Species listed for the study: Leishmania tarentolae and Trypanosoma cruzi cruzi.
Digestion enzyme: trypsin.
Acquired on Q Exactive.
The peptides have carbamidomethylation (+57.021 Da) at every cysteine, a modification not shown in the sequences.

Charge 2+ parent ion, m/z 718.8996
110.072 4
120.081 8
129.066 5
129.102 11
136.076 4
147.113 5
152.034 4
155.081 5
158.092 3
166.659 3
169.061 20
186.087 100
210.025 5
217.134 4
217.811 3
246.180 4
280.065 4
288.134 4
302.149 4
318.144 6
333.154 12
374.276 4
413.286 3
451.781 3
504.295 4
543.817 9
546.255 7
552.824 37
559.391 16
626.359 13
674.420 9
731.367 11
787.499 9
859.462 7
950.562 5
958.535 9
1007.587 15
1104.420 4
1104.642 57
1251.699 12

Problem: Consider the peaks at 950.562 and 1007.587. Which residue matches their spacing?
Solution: They sit 57.025 apart, and that matches glycine (G) (residue mass 57.021).

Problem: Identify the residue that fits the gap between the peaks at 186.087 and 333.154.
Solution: Between the peaks lies a gap of 147.067, matching phenylalanine (F), for which the residue mass is 147.068.

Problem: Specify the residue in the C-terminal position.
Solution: Lysine (K)

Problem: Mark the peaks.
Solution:
147.113  y1 +K
246.180  y2 +V
374.276  y3 +K
559.391  y5 +GK
674.420  y6 +D
787.499  y7 +L
950.562  y8 +Y
1007.587  y9 +G
504.295  y9^2+
1104.642  y10 +P
552.824  y10^2+
1251.699  y11 +F
626.359  y11^2+
186.087  b2 +GQ
333.154  b3 +F
129.102  y1-H2O
543.817  y10-H2O^2+
169.061  b2-NH3
158.092  a2
155.081  PG internal
302.149  FPG internal
318.144  PGY internal
413.286  GKKV internal
546.255  PGYLD internal
120.081  Imm-F
136.076  Imm-Y

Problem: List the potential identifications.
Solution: GQFPGYLDGKKVK (confident, 99%)

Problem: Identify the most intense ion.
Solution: m/z: 186.087 | Ion: b2 | Description: the first 2 residues (GQ), charge 1+